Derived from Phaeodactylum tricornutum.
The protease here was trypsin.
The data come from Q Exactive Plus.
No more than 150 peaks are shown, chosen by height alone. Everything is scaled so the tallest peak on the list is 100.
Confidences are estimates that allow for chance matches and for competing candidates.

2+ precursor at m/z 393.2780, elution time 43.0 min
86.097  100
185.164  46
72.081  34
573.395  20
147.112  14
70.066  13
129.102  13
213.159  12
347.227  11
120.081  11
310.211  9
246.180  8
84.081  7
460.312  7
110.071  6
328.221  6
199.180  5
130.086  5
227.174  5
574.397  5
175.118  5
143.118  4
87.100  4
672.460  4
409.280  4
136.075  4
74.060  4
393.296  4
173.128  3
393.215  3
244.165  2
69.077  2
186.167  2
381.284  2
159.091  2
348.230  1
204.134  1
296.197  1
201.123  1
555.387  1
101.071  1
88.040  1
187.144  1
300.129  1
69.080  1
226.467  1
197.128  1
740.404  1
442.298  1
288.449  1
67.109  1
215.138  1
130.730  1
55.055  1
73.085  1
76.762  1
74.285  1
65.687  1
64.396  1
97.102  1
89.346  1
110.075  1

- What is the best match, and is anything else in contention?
  LVLLTVK (confident)

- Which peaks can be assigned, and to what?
  m/z 72.081: imm. V
m/z 73.085: imm. V isotope
m/z 74.060: imm. T
m/z 84.081: imm. K-NH3
m/z 86.097: imm. L/I
m/z 87.100: imm. L/I isotope
m/z 129.102: y1-H2O+
m/z 130.086: y1-NH3+
m/z 147.112: y1+
m/z 173.128: internal TV-CO
m/z 185.164: a2+
m/z 186.167: a2+ isotope
m/z 187.144: internal LT-CO
m/z 197.128: internal LT-H2O
m/z 199.180: internal LL-CO
m/z 201.123: internal TV
m/z 213.159: b2+
m/z 215.138: internal LT
m/z 227.174: internal LL
m/z 246.180: y2+
m/z 328.221: y6-NH3++
m/z 347.227: y3+
m/z 348.230: y3+ isotope
m/z 442.298: y4-H2O+
m/z 460.312: y4+
m/z 555.387: y5-H2O+
m/z 573.395: y5+
m/z 574.397: y5+ isotope
m/z 672.460: y6+

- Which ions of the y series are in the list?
  y1, y2, y3, y4, y5 and y6.

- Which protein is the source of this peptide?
  Uncharacterized protein (PTTT1_LOCUS8017, A0A8J9TFA4), residues 35 to 41.